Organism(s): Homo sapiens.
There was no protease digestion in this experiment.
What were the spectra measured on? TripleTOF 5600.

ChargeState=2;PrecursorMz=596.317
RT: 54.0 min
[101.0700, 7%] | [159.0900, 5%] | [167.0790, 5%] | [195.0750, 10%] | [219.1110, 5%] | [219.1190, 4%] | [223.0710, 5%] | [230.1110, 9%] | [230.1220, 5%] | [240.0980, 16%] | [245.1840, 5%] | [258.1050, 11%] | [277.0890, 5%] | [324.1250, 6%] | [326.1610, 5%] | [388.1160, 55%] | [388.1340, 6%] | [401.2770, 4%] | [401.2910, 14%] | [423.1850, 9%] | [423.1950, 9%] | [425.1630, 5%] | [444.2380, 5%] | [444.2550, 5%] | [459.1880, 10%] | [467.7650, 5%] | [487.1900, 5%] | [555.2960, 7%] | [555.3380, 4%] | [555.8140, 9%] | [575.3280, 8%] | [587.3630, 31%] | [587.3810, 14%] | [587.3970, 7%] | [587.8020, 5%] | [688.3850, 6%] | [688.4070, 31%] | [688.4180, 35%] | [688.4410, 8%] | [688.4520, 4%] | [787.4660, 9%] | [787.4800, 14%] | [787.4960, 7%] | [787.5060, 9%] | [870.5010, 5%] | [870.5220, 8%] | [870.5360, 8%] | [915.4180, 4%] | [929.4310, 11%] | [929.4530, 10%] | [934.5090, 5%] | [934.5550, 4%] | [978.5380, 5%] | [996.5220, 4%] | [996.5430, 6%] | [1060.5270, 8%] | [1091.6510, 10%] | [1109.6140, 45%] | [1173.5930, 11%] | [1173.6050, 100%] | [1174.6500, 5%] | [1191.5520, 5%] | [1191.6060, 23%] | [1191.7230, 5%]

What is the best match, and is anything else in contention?
QEM(+15.99)VTWRLL
Certainty: 99%

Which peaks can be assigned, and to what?
245.1840 is y2+, 401.2910 is y3+, 587.3630 is y4+, 688.4180 is y5+, 787.4800 is y6+, 934.5090 is y7+, 467.7650 is y7++, 258.1050 is b2+, 1060.5270 is b8+, 870.5220 is y7-CH4SO+, 240.0980 is b2-H2O+, 388.1160 is b3-NH3+, 487.1900 is b4-NH3+, 929.4310 is b7-H2O+, 996.5220 is b8-CH4SO+, 101.0700 is a1+, 230.1110 is a2+, 587.8020 is precursor-NH3++, 159.0900 is imm(W)

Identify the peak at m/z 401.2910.
For m/z 401.2910, the assignment is y3+: the last 3 residues (RLL), charge 1+.

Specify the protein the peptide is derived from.
Nuclear pore complex protein Nup107 (NUP107, P57740), residues 214 to 222.

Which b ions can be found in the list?
b2 and b8.

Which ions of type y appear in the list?
y2, y3, y4, y5, y6 and y7.